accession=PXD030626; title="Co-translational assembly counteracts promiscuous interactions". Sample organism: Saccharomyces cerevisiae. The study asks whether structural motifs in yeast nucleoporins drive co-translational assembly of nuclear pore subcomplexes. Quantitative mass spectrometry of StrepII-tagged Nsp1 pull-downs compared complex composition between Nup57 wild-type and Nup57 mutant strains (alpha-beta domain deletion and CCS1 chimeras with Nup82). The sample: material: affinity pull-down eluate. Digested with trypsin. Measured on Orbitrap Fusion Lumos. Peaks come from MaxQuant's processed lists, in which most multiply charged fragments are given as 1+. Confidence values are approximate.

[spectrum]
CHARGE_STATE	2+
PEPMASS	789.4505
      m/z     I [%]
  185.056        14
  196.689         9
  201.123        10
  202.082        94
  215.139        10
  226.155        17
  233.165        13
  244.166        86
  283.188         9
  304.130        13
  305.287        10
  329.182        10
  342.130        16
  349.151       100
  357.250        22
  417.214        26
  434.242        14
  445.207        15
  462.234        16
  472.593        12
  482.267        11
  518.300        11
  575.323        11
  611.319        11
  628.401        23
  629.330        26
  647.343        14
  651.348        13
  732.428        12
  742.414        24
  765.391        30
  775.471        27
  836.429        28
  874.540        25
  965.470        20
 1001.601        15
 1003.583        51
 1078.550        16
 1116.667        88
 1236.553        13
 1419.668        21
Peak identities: y2 at 244.166 | y3 at 357.250 | y6 at 628.401 | y7 at 775.471 | y8 at 874.540 | y9 at 1003.583 | y10 at 1116.667 | b2 at 202.082 | b3 at 349.151 | b4 at 462.234 | b5 at 575.323 | y2-H2O at 226.155 | b2-NH3 at 185.056 | b4-NH3 at 445.207 | a4 at 434.242 | int(TI) at 215.139
Best hit: SNFILEVFGTIIPK (confidence 99%)
Modified residues: none
Chemical formula: C76H120N16O20
Mass error: -0.0 ppm
Share of listed intensity explained: 61%
Backbone bonds with an ion: 9 of 13
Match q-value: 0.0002
From protein: Nucleoporin NUP192 (NUP192, P47054)
Location: 1325-1338